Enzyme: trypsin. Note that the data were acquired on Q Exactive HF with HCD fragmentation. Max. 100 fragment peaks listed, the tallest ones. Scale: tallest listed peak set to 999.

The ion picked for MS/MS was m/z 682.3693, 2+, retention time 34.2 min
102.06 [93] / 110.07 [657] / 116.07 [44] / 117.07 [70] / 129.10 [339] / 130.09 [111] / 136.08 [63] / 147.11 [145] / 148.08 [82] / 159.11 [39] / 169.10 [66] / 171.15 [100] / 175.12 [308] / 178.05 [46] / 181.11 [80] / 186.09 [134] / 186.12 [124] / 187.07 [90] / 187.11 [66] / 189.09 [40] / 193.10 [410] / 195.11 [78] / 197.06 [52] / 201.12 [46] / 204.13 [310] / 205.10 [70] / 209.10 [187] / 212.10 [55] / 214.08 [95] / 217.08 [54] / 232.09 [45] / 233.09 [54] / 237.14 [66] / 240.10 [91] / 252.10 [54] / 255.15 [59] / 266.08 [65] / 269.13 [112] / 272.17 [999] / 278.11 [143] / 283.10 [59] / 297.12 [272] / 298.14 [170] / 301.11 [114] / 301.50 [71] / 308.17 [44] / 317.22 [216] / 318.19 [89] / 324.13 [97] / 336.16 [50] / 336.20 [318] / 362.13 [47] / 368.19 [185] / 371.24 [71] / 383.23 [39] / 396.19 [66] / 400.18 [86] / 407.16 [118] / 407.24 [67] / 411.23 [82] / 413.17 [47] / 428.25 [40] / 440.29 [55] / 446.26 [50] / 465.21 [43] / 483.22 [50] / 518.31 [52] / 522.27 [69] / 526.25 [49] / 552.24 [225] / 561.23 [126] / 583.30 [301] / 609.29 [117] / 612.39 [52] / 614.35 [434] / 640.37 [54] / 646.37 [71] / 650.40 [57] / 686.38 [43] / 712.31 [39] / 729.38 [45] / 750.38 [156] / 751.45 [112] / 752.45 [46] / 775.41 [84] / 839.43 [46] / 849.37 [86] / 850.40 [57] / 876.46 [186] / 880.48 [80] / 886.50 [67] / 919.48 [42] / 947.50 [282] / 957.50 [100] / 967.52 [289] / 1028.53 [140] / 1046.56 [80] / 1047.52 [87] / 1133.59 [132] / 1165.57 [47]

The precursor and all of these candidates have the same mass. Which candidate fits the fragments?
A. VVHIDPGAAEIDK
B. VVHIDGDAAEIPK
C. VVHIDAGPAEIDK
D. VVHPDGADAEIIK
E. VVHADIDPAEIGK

VVHADIDPAEIGK (E). Count of matched b and y ions: 5 for A, 5 for B, 6 for C, 6 for D and 14 for E.

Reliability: 0.99
What each peak is:
- y1, 147.11
- y2, 204.13
- y3, 317.22
- y4, 446.26
- y6, 614.35
- y7, 729.38
- y9, 957.50
- y10, 1028.53
- y11++, 583.30
- b3, 336.20
- b4, 407.24
- b5, 522.27
- b7, 750.38
- b10, 1047.52
- y1-H2O, 129.10
- y1-NH3, 130.09
- y2-H2O, 186.12
- y2-NH3, 187.11
- y4-H2O, 428.25
- b3-H2O, 318.19
- a2, 171.15
- PAE internal, 298.14
- VHA internal, 308.17
- HAD internal, 324.13
- PAEI internal, 411.23
- DPAE internal, 413.17
- imm(E), 102.06
- imm(H), 110.07